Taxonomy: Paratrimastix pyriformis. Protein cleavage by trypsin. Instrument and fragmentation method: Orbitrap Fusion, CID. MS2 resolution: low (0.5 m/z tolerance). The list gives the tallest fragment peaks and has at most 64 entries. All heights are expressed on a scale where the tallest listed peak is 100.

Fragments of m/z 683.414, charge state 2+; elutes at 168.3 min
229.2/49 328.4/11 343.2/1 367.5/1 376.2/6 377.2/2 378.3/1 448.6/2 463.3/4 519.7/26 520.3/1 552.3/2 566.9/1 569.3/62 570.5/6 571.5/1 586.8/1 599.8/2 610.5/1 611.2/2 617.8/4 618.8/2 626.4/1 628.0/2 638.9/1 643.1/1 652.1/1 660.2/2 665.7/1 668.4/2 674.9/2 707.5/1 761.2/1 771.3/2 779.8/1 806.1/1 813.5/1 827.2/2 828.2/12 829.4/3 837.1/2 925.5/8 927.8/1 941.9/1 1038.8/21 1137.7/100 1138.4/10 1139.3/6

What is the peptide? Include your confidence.
(tmt)-LPLEDAGIVPL, probability 99%

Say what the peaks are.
{"y2": 229.2, "y3": 328.4, "y6": 569.3, "y6 isotope": 570.5, "b7": 925.5, "b8": 1038.8, "b9": 1137.7}

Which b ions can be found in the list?
b7, b8 and b9.

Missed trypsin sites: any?
No site was missed.

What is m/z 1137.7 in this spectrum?
The annotation at m/z 1137.7 is b9, which stands for the first 9 residues (LPLEDAGIV), charge 1+.

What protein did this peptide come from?
Ankyrin repeat protein (PAPYR_1403, A0ABQ8UXB8), residues 118 to 128.